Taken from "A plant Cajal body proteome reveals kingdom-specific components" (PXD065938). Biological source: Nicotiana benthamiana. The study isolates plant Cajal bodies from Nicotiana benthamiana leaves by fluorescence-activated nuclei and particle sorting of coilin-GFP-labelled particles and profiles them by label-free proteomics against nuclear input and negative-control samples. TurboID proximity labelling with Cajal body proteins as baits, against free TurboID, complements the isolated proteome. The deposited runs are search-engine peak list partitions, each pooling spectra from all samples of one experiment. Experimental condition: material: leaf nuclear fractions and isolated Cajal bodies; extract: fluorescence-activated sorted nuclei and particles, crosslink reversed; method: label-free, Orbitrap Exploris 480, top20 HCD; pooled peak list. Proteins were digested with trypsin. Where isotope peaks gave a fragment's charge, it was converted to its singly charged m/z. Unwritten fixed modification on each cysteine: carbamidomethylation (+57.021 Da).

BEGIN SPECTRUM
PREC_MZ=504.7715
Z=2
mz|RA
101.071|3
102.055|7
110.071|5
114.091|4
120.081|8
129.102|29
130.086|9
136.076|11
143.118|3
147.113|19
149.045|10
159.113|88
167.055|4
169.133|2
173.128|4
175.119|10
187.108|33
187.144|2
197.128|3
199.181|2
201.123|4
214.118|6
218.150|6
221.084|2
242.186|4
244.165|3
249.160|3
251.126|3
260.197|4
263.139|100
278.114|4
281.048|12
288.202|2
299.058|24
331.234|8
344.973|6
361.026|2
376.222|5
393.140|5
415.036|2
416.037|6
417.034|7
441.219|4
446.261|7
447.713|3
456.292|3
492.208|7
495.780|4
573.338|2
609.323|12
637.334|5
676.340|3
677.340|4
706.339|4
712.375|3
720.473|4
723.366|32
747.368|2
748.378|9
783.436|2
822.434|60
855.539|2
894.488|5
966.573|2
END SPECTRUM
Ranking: {"SVVNYDIAK": 0.99}
Modifications: none
Calculated monoisotopic mass: 1007.5288 Da
Precursor error: -0.3 ppm
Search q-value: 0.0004
Residues the ladder does not order: S1-V2
Matched peaks: a2 159.113, y7 822.434, b2 187.108, y6 723.366, y1-H2O 129.102, y1 147.113, y5 609.323, imm. Y 136.076, y1-NH3 130.086, y3 331.234, int(VNYD) 492.208, y4 446.261, y2 218.150, int(VN) 214.118, int(NYD) 393.140, y2-NH3 201.123, int(NY) 278.114, y6-NH3 706.339